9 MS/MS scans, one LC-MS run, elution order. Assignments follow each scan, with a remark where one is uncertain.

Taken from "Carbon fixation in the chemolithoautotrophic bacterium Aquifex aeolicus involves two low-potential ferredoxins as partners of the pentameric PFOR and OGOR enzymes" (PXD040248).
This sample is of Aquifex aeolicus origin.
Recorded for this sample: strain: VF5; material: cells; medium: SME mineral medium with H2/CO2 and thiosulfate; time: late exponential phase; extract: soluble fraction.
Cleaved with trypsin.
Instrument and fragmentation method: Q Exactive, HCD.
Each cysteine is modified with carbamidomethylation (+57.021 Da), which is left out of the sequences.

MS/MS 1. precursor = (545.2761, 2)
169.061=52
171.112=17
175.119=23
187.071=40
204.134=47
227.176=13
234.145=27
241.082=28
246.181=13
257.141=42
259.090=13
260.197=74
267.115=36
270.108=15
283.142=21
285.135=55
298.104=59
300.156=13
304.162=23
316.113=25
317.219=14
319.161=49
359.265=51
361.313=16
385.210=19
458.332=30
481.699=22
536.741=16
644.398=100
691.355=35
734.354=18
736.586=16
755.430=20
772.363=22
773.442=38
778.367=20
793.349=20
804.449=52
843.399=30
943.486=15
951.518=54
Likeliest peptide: EGEEGEVVLK picked at isotope +1
Confidence: near certain, 99%
Share of listed intensity explained: 39%
Bonds covered: 6 of 9
Protein: Alanine--tRNA ligase (alaS, O67323)
Species: Aquifex aeolicus
Peak annotations:
169.061	b2-H2O
187.071	b2
260.197	y2
298.104	b3-H2O
316.113	b3
359.265	y3
385.210	internal GEVV
458.332	y4
644.398	y6
755.430	y7-H2O
773.442	y7

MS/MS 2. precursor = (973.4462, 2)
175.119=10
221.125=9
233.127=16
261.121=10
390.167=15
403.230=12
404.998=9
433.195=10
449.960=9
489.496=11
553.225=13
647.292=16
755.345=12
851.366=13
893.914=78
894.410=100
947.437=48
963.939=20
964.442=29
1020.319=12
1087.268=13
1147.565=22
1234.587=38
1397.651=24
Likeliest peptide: GTPYEYSSLGKDEDVER picked at isotope +1
Confidence: near certain, 99%
Share of listed intensity explained: 84%
Bonds covered: 8 of 16
Protein: Processing protease (ymxG, O67945)
Species: Aquifex aeolicus
Peak annotations:
175.119	y1
233.127	internal PY-CO
261.121	internal PY
390.167	internal PYE
403.230	y3
553.225	internal PYEY
647.292	y5
755.345	y13-NH3++
893.914	y15++
894.410	y15++ M+1
947.437	y8
963.939	p-H2O++
964.442	p-NH3++
1147.565	y10
1234.587	y11
1397.651	y12

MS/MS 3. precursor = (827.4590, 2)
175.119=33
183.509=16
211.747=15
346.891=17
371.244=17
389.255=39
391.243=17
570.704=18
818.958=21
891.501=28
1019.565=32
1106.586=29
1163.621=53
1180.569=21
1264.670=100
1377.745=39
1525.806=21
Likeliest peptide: KFITGSQAFAEAVKR picked at isotope +1
Confidence: near certain, 98%
Share of listed intensity explained: 72%
Bonds covered: 7 of 14
Protein: Ferredoxin oxidoreductase alpha subunit (forA2, O67229)
Species: Aquifex aeolicus
Peak annotations:
175.119	y1
371.244	b3-H2O
389.255	b3
891.501	y8
1019.565	y9
1106.586	y10
1163.621	y11
1264.670	y12
1377.745	y13

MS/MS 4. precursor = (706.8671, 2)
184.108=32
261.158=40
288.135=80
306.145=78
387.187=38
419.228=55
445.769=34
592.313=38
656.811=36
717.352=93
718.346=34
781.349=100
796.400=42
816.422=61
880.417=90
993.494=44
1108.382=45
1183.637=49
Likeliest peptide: ASFLLVGQTNSM[Oxidation]K picked at isotope +1
Confidence: very likely, 90%
Share of listed intensity explained: 65%
Bonds covered: 4 of 12
Protein: tRNA-splicing ligase RtcB (rtcB, O66450)
Species: Aquifex aeolicus
Peak annotations:
261.158	internal FL
288.135	b3-H2O
306.145	b3
419.228	b4
717.352	y7-CH4SO
781.349	y7
816.422	y8-CH4SO
880.417	y8
993.494	y9

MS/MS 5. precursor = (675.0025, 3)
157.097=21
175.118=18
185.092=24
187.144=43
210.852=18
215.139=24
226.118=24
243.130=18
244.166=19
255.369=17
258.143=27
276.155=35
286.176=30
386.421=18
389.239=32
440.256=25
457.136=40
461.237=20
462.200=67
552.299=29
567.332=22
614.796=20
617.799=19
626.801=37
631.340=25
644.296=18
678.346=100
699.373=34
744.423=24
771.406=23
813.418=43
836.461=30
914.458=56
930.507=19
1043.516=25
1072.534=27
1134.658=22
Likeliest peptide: GSYKELPSSGTTNFYLEK picked at isotope +2
Confidence: very likely, 90%
Share of listed intensity explained: 37%
Bonds covered: 8 of 17
Protein: Peptide maturation (pmbA, O67719)
Species: Aquifex aeolicus
Peak annotations:
258.143	y2-H2O
276.155	y2
389.239	y3
552.299	y4
614.796	y11-H2O++
678.346	b6
699.373	y5
813.418	y6
914.458	y7
1072.534	y9

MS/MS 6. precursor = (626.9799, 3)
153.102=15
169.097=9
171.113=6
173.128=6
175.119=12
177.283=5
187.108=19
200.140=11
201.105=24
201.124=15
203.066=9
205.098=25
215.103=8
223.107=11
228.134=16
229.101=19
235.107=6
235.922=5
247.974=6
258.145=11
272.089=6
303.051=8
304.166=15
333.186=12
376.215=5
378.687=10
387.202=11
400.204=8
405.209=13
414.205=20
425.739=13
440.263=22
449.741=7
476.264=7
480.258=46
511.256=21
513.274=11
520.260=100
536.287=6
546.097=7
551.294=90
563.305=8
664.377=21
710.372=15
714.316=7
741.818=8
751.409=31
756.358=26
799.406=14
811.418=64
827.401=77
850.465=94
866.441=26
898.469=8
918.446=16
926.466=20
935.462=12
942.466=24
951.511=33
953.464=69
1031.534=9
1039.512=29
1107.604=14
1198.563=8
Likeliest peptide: LRQN[Deamidated]GGEAVSDSLAFTGR
Confidence: very likely, 95%
Share of listed intensity explained: 40%
Bonds covered: 11 of 17
Protein: Uncharacterized protein aq_1259 (aq_1259, O67300)
Species: Aquifex aeolicus
Peak annotations:
175.119	y1
258.145	internal AVS
333.186	y3
376.215	y7++
378.687	b7++
414.205	b8++
480.258	y4
513.274	b4
551.294	y5
664.377	y6
751.409	y7
756.358	b7
799.406	a8
827.401	b8
866.441	y8
898.469	a9
926.466	b9
935.462	y9-H2O
953.464	y9

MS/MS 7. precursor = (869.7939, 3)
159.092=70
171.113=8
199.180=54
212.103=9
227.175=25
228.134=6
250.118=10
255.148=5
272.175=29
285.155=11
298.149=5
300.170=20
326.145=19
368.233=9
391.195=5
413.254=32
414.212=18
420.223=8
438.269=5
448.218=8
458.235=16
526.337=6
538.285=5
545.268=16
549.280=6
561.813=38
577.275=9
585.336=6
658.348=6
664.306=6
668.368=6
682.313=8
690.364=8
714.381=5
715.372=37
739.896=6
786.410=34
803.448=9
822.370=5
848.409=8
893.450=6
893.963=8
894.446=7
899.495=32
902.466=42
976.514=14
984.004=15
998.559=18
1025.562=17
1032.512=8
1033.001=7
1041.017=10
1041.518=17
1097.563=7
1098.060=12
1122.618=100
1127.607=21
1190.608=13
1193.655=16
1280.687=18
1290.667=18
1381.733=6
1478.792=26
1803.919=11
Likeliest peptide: IIWINYPNNPTSAPPTLEFYKK picked at isotope +1
Confidence: near certain, 99%
Share of listed intensity explained: 71%
Bonds covered: 14 of 21
Protein: LL-diaminopimelate aminotransferase (dapL, O66630)
Species: Aquifex aeolicus
Peak annotations:
159.092	W immonium
199.180	a2
212.103	internal PN
227.175	b2
228.134	internal IN
272.175	internal IW-CO
300.170	internal IW
326.145	internal PNN
391.195	internal INY
413.254	b3
414.212	internal WIN
438.269	y3
526.337	b4
538.285	internal PPTLE
561.813	y9++
577.275	internal WINY
585.336	y4
714.381	y5
739.896	y13++
786.410	b6-NH3
803.448	b6
893.963	y16-NH3++
902.466	y16++
984.004	y17++
1025.562	y8
1032.512	y18-NH3++
1041.017	y18++
1041.518	y18++ M+1
1097.563	y19++
1098.060	y19++ M+1
1122.618	y9
1190.608	y20++
1193.655	y10
1280.687	y11
1381.733	y12
1478.792	y13
1803.919	y16

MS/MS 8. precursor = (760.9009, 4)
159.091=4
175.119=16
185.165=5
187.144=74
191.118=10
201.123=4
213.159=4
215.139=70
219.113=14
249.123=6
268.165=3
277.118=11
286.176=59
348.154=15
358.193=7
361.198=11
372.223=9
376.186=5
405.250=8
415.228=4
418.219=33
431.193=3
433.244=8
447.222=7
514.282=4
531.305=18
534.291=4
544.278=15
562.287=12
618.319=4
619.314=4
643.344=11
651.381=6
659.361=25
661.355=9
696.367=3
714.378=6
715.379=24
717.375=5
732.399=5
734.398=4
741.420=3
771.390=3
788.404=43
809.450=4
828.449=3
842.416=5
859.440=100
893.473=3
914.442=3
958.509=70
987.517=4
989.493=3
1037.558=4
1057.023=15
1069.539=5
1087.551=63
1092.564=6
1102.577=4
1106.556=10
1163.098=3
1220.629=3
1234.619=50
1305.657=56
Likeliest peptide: IDDRPVIIDFWVDREENVLPM[Oxidation]VPAGK picked at isotope +1
Confidence: likely, 75%
Peak annotations:
159.091	W immonium
201.123	a2
358.193	y7++
372.223	y4
618.319	y6
619.314	y16+++
651.381	y7-CH4SO
696.367	b6
715.379	y7
809.450	b7
1037.558	b9
1057.023	b17++
1106.556	b18++
1163.098	b19++

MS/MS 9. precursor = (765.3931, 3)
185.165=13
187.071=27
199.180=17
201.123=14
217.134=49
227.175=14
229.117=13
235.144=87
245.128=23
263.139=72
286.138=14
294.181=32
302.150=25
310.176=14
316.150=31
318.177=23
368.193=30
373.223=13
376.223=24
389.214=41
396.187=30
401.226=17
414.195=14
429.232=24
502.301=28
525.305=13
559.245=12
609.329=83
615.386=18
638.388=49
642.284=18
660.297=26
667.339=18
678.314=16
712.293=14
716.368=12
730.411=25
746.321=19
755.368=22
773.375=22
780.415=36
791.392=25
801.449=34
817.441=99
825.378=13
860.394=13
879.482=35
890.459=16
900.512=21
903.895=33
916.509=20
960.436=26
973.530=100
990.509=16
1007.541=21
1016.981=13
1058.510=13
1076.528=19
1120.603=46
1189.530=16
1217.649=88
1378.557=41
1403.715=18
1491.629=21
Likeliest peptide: EAGGVYTLVGEPFGVSDIIAGNK picked at isotope +1
Confidence: near certain, 99%
Share of listed intensity explained: 65%
Bonds covered: 14 of 22
Protein: Fructose-1,6-bisphosphatase/inositol-1-monophosphatase (suhB, O67791)
Species: Aquifex aeolicus
Peak annotations:
187.071	internal GE
199.180	internal II-CO
201.123	internal DI-CO
217.134	internal PF-CO
227.175	internal II
229.117	internal DI
235.144	internal VY-CO
245.128	internal PF
263.139	internal VY
286.138	internal VGE
302.150	internal PFG
316.150	internal SDI
318.177	y3
389.214	y4
396.187	b5-H2O
414.195	b5
429.232	internal SDII
502.301	y5
559.245	b6-H2O
609.329	y12++
615.386	y6
660.297	b7-H2O
678.314	b7
730.411	y7
773.375	b8-H2O
791.392	b8
817.441	y8
890.459	b9
916.509	y9
973.530	y10
1058.510	b11-H2O
1076.528	b11
1120.603	y11
1217.649	y12
1403.715	y14